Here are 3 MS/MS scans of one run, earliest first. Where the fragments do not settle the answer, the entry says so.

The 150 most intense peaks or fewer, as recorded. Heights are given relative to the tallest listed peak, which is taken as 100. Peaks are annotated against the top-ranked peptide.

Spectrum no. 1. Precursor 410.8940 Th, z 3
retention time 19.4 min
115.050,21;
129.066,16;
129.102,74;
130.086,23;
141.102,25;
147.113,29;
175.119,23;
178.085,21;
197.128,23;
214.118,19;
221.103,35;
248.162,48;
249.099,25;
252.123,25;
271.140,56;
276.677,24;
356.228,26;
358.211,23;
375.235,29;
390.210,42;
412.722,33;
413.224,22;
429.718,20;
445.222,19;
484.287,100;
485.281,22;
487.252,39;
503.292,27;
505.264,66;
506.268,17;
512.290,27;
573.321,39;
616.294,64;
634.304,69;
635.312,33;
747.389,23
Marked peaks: y1-H2O (129.102), y1-NH3 (130.086), y1 (147.113), y2 (248.162), b2 (356.228), y3-H2O (358.211), y7-NH3^2 (429.718), b3 (484.287), y4-H2O (487.252), y4 (505.264), y4 M+1 (506.268), y5-H2O (616.294), y5 (634.304), y5 M+1 (635.312), y6 (747.389)
Proposed sequence: LK(gg)QIEEQTK, 0.95
Mods: a diglycine remnant of ubiquitin on K2
Share of listed intensity explained: 53%
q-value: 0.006
Protein match: Moesin (Msn, P26041)
Residues: 351-359
Neutral mass: 1229.660 Da

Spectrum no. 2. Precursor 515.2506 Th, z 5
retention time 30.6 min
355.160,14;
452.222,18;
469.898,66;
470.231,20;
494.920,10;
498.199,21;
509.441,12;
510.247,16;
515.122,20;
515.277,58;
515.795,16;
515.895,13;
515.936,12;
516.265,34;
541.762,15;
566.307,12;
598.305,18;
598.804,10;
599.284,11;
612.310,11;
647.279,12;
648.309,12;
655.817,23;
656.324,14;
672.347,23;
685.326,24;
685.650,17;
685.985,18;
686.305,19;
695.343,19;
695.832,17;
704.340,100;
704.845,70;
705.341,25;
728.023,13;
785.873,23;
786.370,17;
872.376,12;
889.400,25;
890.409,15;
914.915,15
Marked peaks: internal PQE (355.160), y12^3 (469.898), y12^3 M+1 (470.231), y9^2 (541.762), y10-CH4SO^2 (566.307), y10^2 (598.305), y10^2 M+1 (598.804), y11^2 (655.817), y11^2 M+1 (656.324), y12-CH4SO^2 (672.347), y17^3 (685.326), y12-H2O^2 (695.343), y12-NH3^2 (695.832), y12^2 (704.340), y12^2 M+1 (704.845), y12^2 M+2 (705.341), y18^3 (728.023), y13^2 (785.873), y13^2 M+1 (786.370), y15^2 (914.915)
Proposed sequence: LNYKPQEEYPDLSKHNNHM(ox)AK, 0.90
Mods: oxidation on M19
Share of listed intensity explained: 58%
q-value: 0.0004
Protein match: Creatine kinase M-type (Ckm, P07310)
Residues: 12-32
Neutral mass: 2571.217 Da

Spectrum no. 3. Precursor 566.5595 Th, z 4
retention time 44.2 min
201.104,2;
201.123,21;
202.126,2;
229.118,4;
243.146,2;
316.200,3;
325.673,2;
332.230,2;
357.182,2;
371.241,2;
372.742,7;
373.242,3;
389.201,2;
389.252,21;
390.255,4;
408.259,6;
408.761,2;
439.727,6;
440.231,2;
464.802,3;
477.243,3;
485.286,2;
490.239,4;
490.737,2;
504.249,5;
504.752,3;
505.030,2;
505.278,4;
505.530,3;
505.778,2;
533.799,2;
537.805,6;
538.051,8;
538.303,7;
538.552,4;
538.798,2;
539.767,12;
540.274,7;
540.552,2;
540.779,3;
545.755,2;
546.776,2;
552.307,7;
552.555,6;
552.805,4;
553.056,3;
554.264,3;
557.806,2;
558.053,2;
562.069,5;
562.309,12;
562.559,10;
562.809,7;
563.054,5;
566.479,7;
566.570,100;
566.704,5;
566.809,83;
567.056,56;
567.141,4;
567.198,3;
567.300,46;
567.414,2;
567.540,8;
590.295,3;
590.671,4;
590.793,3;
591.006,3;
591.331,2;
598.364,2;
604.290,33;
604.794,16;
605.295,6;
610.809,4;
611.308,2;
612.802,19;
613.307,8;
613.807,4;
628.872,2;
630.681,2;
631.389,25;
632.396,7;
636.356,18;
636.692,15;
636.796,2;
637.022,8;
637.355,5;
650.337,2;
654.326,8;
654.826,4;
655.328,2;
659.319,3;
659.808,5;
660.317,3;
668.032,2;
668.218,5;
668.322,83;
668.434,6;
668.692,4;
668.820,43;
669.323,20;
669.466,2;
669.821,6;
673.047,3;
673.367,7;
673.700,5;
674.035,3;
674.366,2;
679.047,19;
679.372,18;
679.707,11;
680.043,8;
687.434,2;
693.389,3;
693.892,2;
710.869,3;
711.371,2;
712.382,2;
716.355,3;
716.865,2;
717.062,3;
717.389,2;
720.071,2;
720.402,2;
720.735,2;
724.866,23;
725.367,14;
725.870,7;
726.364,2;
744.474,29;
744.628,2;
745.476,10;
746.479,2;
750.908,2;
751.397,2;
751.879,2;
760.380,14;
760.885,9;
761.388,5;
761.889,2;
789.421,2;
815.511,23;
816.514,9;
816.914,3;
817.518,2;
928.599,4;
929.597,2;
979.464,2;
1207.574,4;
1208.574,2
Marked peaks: a2 (201.123), a2 M+1 (202.126), b2 (229.118), internal GGK (243.146), y5^2 (316.200), b5^2 (325.673), y3 (332.230), b3 (357.182), y4-H2O (371.241), y6^2 (372.742), y6^2 M+1 (373.242), y4 (389.252), y4 M+1 (390.255), y7^2 (408.259), y7^2 M+1 (408.761), b7^2 (439.727), b7^2 M+1 (440.231), y8^2 (464.802), internal K(gg)GGK (485.286), b8^2 (504.249), b8^2 M+1 (504.752), y18^4 (537.805), y18^4 M+1 (538.051), y18^4 M+2 (538.303), y18^4 M+3 (538.552), b9^2 (539.767), p-NH3^4 (562.309), p-NH3^4 M+1 (562.559), p-NH3^4 M+2 (562.809), p-NH3^4 M+3 (563.054), y15^3 (590.671), y15^3 M+1 (591.006), b10^2 (604.290), b10^2 M+1 (604.794), b10^2 M+2 (605.295), y11^2 (628.872), y5 (631.389), y5 M+1 (632.396), y16^3 (636.356), y16^3 M+1 (636.692), y16^3 M+2 (637.022), y16^3 M+3 (637.355), b5 (650.337), b11-H2O^2 (659.319), b11-NH3^2 (659.808), b11^2 (668.322), b11^2 M+1 (668.820), b11^2 M+2 (669.323), b11^2 M+3 (669.821), y17^3 (679.047), y12^2 (693.389), y12^2 M+1 (693.892), b12-NH3^2 (716.355), b12^2 (724.866), b12^2 M+1 (725.367), b12^2 M+2 (725.870), y6 (744.474), y6 M+1 (745.476), y6 M+2 (746.479), y13^2 (750.908), b13^2 (760.380), b13^2 M+1 (760.885), b13^2 M+2 (761.388), b13^2 M+3 (761.889), y7 (815.511), y7 M+1 (816.514), b14^2 (816.914), y7 M+2 (817.518), y8 (928.599), y8 M+1 (929.597), b10 (1207.574), b10 M+1 (1208.574)
Proposed sequence: DLQHRLDEAEQLALK(gg)GGKK, 0.50 or DLQHRLDEAEQIALK(gg)GGKK, 0.50
The I/L forms fit the peaks equally well.
Neutral mass: 2262.209 Da

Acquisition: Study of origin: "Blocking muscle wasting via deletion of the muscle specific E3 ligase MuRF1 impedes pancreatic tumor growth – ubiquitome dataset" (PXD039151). Sample source (organism): Mus musculus. Tibialis anterior muscles pooled per group (3-6 mice), proteins extracted and trypsin digested, diGly (K-ε-GG) peptides enriched with the PTMScan Ubiquitin Remnant Motif kit, LC-MS/MS on Orbitrap Fusion Lumos. Experimental condition: material: tibialis anterior muscle (pooled); extract: diGly (K-ε-GG) ubiquitin remnant peptide enrichment. Peptides were produced with trypsin as the protease. Fragmentation by HCD; spectra measured on Orbitrap Fusion Lumos.